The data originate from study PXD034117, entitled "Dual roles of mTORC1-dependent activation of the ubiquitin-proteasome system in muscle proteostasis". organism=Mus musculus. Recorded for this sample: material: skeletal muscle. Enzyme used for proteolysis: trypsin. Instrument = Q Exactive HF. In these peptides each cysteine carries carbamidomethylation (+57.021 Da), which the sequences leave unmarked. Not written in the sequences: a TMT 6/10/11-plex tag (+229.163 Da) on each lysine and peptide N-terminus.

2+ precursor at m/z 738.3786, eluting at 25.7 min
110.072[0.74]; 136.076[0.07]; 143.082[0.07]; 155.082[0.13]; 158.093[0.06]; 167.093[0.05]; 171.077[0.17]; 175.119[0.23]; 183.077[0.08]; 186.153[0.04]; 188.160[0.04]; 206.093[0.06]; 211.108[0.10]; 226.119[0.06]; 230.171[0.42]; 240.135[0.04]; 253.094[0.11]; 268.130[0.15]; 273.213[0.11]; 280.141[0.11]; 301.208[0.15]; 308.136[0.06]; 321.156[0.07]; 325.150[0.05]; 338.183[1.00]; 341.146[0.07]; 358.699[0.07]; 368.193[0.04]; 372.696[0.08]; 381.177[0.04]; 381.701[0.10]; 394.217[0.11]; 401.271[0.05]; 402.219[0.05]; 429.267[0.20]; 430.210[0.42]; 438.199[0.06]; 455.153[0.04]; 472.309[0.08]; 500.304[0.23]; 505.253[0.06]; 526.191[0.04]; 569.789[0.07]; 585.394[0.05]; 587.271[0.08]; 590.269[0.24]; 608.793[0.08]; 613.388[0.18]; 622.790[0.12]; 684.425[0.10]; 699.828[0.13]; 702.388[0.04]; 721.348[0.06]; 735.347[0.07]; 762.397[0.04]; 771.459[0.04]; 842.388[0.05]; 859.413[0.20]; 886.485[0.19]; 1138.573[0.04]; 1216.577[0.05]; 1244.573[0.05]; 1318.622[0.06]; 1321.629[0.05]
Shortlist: {"AQALASDHDYR": 0.99}
Intensity explained: 57%
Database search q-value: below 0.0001
Source protein: Nebulin-related-anchoring protein (Nrap, Q80XB4)
Location: 1369-1379
Residues the ladder does not order: H8-D9
Peaks accounted for:
  110.072 Imm-H
  136.076 Imm-Y
  158.093 y1-NH3
  175.119 y1
  230.171 tag ion
  253.094 internal DH
  273.213 a1
  301.208 b1
  321.156 y2-NH3
  338.183 y2
  401.271 a2
  429.267 b2
  455.153 internal SDHD
  472.309 a3
  500.304 b3
  569.789 b9 2+
  585.394 a4
  590.269 y4
  613.388 b4
  684.425 b5
  771.459 b6
  886.485 b7
  1138.573 b9